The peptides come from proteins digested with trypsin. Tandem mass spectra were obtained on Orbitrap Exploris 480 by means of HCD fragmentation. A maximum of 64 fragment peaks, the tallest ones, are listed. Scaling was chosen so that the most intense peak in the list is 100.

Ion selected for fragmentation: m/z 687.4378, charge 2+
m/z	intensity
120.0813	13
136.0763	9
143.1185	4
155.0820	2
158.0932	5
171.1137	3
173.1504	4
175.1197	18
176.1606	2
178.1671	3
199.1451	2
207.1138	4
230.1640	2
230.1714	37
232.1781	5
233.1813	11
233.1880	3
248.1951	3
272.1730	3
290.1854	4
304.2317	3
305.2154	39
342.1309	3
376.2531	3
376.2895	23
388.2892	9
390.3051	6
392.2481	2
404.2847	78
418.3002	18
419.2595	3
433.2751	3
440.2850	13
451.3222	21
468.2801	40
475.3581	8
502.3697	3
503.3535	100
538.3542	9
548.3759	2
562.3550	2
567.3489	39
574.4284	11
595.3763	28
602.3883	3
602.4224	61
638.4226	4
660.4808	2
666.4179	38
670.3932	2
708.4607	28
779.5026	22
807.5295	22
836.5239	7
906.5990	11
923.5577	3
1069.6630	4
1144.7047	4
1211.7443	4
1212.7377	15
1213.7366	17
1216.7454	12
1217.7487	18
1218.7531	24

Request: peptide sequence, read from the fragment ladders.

A precursor at m/z 687.4378 with charge 2+ means a neutral mass of 1372.861 Da.

We read the y series from the C-terminus, starting from water plus a proton (19.018):
y1 451.3222: +432.3044 = K(+304.21)
y2 538.3542: +87.0320 = S
y3 595.3763: +57.0221 = G
y4 708.4607: +113.0844 = L/I
y5 807.5295: +99.0688 = V
y6 906.5990: +99.0695 = V
From the end of the y ladder to the whole peptide (MH+): 467.27 = Y with the terminal +304.21

b ladder (N-terminus first), start = proton (1.007):
b1 468.2801: +467.2728 = Y with the terminal +304.21
b2 567.3489: +99.0688 = V
b3 666.4179: +99.0690 = V
b4 779.5026: +113.0847 = L/I
b5 836.5239: +57.0213 = G
b6 923.5577: +87.0338 = S
Beyond the last b ion, up to the whole peptide (MH+, less water): 432.30 = K(+304.21)

The spectrum is assigned to [+304.2071]-YVVLGSK[+304.2071], calculated mass 1372.858 Da. Telling L from I takes more than these masses.

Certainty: near certain, 99%
Labelled peaks: 468.2801 -> b1+, 567.3489 -> b2+, 305.2154 -> intact tag, 666.4179 -> b3+, 595.3763 -> y3+, 708.4607 -> y4+, 779.5026 -> b4+, 807.5295 -> y5+, 451.3222 -> y1+, 440.2850 -> a1+, 906.5990 -> y6+, 538.3542 -> y2+, 136.0763 -> immonium Y, 836.5239 -> b5+, 638.4226 -> a3+, 923.5577 -> b6+